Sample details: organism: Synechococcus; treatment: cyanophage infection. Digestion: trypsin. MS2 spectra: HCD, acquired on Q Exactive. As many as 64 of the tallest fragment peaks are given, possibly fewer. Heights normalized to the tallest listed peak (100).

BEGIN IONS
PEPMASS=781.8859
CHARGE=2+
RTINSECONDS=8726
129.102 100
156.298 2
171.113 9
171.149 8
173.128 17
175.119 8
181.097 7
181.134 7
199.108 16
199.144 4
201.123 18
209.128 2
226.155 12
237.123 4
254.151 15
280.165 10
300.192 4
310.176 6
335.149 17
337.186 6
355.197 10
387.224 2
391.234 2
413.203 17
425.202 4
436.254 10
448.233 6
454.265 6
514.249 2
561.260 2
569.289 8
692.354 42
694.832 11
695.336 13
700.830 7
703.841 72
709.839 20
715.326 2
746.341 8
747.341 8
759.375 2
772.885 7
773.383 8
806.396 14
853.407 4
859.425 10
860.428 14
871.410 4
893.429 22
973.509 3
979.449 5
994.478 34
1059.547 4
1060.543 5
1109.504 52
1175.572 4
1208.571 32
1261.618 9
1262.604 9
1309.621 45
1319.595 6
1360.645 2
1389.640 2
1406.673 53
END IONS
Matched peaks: {"y1 +R": 175.119, "y2 +C[+57.0215]": 335.149, "y3 +I": 448.233, "y5 +PF": 692.354, "y6 +N": 806.396, "y7 +S": 893.429, "y8 +T": 994.478, "y9 +D": 1109.504, "y10 +V": 1208.571, "y11 +T": 1309.621, "y12 +P": 1406.673, "y12^2": 703.841, "b2 +[+57.0215]-VP": 254.151, "b3 +T": 355.197, "b4 +V": 454.265, "b5 +D": 569.289, "b8 +TSN": 871.410, "y12-NH3": 1389.640, "y12-H2O^2": 694.832, "b3-H2O": 337.186, "b4-H2O": 436.254, "b8-H2O": 853.407, "a1": 129.102, "a2": 226.155, "prec-H2O^2": 772.885, "internal PT-CO": 171.113, "internal TV-CO": 173.128, "internal PT-H2O": 181.097, "internal PT": 199.108, "internal TV": 201.123, "internal PTVD": 413.203, "internal PTVDT": 514.249, "y12-H2O^2 13C": 695.336, "prec-H2O^2 13C": 773.383}
Best hit: [+57.0215]-VPTVDTSNPFIC[+57.0215]R
P(correct): 75%
Competing matches: other (prob. 25%)
Observed mass: 1561.757 Da